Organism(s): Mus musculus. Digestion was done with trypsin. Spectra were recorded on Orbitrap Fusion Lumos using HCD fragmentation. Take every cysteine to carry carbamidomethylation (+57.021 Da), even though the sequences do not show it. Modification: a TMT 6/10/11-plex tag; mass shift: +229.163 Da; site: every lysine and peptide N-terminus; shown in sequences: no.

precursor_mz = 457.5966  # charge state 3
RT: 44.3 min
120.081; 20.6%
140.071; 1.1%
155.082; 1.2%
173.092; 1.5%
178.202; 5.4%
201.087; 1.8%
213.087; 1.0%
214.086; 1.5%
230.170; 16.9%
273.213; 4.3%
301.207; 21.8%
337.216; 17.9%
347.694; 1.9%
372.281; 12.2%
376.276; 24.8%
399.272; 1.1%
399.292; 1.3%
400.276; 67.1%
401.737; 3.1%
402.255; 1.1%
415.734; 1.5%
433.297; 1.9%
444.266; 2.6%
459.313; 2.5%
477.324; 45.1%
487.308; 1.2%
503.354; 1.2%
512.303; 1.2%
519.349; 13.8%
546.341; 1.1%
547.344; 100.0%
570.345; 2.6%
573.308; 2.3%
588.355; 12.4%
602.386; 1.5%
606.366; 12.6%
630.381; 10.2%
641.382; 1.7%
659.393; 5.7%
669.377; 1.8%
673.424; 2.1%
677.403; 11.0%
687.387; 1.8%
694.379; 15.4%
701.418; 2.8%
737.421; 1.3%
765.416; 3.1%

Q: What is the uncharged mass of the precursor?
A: It is 1369.768 Da, since (m/z − 1.00728) × 3 gives that value.

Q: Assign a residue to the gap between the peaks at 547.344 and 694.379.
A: The gap is 147.035, which matches methionine (M) with oxidation, residue mass 147.035.

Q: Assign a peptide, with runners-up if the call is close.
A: {"AVFM(ox)AETK": "secure"}

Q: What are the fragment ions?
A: imm(F) (120.081) | internal AE-CO (173.092) | internal AE (201.087) | tag ion (230.170) | a1 (273.213) | b1 (301.207) | a2 (372.281) | y1 (376.276) | b2 (400.276) | y2-H2O (459.313) | y2 (477.324) | a3 (519.349) | b3 (547.344) | y3-H2O (588.355) | y3 (606.366) | b4-CH4SO (630.381) | y4-H2O (659.393) | y4 (677.403) | b4 (694.379) | b5-CH4SO (701.418) | a5 (737.421) | b5 (765.416)

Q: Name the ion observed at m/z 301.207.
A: Peak at m/z 301.207, assigned b1: the first residue (A), charge 1+.

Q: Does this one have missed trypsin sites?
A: It has none.

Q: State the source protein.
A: Argininosuccinate lyase (Asl, Q91YI0), residues 394 to 401.

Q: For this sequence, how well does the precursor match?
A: That is an error of -0.1 ppm, since the calculated m/z is 457.5966.